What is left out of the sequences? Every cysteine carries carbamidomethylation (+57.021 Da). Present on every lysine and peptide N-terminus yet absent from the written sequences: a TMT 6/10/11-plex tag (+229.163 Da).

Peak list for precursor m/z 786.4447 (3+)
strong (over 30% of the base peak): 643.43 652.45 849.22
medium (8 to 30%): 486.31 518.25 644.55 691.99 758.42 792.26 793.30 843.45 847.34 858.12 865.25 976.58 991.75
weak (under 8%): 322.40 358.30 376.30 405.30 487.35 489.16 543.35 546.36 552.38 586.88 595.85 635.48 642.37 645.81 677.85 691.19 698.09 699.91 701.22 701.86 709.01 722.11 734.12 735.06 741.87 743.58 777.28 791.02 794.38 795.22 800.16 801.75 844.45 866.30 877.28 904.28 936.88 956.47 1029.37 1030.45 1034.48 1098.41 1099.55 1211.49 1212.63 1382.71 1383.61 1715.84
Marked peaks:
m/z 376.30: y1
m/z 489.16: y2
m/z 546.36: y3
m/z 643.43: y4
m/z 322.40: y4^2+
m/z 843.45: y6
m/z 936.88: y16^2+
m/z 486.31: b2
m/z 793.30: b5
m/z 518.25: b8^2+
m/z 701.22: b11^2+
m/z 858.12: b14^2+
m/z 734.12: y13-H3PO4^2+
m/z 595.85: b10-H3PO4^2+
m/z 652.45: b11-H3PO4^2+
m/z 709.01: b12-H3PO4^2+
m/z 792.26: b13-H2O^2+
m/z 849.22: b14-H2O^2+
m/z 991.75: b17^2+ or y17-H2O^2+
m/z 487.35: b2 isotope
m/z 644.55: y4 isotope
m/z 794.38: b5 isotope
m/z 844.45: y6 isotope
Rank 1: QQPPLGPSS(+79.97)SLLSLPGLK
Confidence: moderate, 75%
Competing matches: QQPPLGPSSS(+79.97)LLSLPGLK (very low, 10%); QQPPLGPS(+79.97)SSLLSLPGLK (very low, 10%)
Positional isomers that this scan does not fully resolve.
Protein's organism: Homo sapiens | Precursor neutral mass: 2356.312 Da

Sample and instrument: Species sampled: Homo sapiens. Experimental condition: strain: HEK293T; material: cells; extract: phosphopeptide enrichment (Fe-NTA); fraction: 1. The protein sample was treated with trypsin for digestion. MS/MS on Orbitrap Fusion Lumos, fragmentation by CID. Fragment m/z values are accurate only to about 0.5.